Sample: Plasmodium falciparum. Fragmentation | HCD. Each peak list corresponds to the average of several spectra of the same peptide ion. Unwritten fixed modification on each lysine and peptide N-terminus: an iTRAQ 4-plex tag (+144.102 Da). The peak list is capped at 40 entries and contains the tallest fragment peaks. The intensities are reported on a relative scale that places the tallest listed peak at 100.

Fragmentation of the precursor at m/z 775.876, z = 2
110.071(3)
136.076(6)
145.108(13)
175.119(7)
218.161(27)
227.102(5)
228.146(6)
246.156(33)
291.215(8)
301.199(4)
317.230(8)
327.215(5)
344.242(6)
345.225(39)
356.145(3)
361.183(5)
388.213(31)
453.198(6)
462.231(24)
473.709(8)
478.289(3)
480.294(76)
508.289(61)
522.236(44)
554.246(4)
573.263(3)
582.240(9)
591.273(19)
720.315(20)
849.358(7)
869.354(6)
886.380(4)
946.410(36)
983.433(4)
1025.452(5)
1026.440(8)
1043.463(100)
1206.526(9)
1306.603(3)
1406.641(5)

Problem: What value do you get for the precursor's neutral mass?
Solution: A neutral mass of 1549.737 Da follows from (m/z − 1.00728) × 2.

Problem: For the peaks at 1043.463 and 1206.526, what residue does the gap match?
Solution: Gap 163.063: tyrosine (Y), residue mass 163.063.

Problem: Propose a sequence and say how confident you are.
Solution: TVYPPEEETGER
Probability: 99%
Alternatives: n/a

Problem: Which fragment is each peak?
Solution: 136.076 [imm. Y]; 145.108 [cleaved tag]; 175.119 [y1]; 218.161 [a1]; 227.102 [int. PE]; 246.156 [b1]; 317.230 [a2]; 327.215 [b2-H2O]; 345.225 [b2]; 356.145 [int. PEE]; 361.183 [y3]; 453.198 [int. PPEE]; 462.231 [y4]; 473.709 [y8²⁺]; 480.294 [a3]; 508.289 [b3]; 522.236 [y9²⁺]; 573.263 [y5-H2O]; 582.240 [int. PPEEE]; 591.273 [y5]; 720.315 [y6]; 849.358 [y7]; 946.410 [y8]; 1025.452 [y9-H2O]; 1026.440 [y9-NH3]; 1043.463 [y9]; 1206.526 [y10]

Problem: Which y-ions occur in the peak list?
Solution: y1, y3, y4, y5, y6, y7, y8, y9 and y10.

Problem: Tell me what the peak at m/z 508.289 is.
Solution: m/z: 508.289 | Ion: b3 | Description: the first 3 residues (TVY), charge 1+